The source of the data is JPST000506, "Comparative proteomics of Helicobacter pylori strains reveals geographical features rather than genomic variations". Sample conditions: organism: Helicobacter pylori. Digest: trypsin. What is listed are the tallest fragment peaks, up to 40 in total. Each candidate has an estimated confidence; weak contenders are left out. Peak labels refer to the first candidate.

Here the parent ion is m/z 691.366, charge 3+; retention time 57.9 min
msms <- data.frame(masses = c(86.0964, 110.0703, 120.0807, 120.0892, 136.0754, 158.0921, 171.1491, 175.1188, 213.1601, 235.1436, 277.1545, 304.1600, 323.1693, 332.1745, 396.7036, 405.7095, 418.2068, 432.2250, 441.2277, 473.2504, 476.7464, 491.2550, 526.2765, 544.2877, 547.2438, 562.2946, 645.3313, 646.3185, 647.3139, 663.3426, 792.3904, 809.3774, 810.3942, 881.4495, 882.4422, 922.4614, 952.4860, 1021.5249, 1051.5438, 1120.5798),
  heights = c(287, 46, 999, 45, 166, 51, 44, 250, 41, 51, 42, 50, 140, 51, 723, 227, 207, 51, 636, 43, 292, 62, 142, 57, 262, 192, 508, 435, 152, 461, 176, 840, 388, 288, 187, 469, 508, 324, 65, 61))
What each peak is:
- immonium L/I, 86.0964
- immonium F, 120.0807
- immonium Y, 136.0754
- y1-NH3, 158.0921
- y1, 175.1188
- int(VL), 213.1601
- int(LY), 277.1545
- y2, 304.1600
- y3, 418.2068
- b4-H2O, 473.2504
- b4, 491.2550
- b5-H2O, 544.2877
- y4, 547.2438
- b5, 562.2946
- b6-H2O, 645.3313
- y5, 646.3185
- b6, 663.3426
- b7-H2O, 792.3904
- y6, 809.3774
- b8, 881.4495
- y7, 922.4614
- b9, 952.4860
- y8, 1021.5249
- b10, 1051.5438
- y9, 1120.5798
Possible peptides:
- (itraq4)-GSTTATFAAVVLYVENER - 99%
Mods: an iTRAQ 4-plex tag on the N-terminus
Backbone bonds with an ion: 13 of 17
Precursor neutral mass: 2071.076 Da
Order not fixed by the main ion series: G1-T4, F7-A8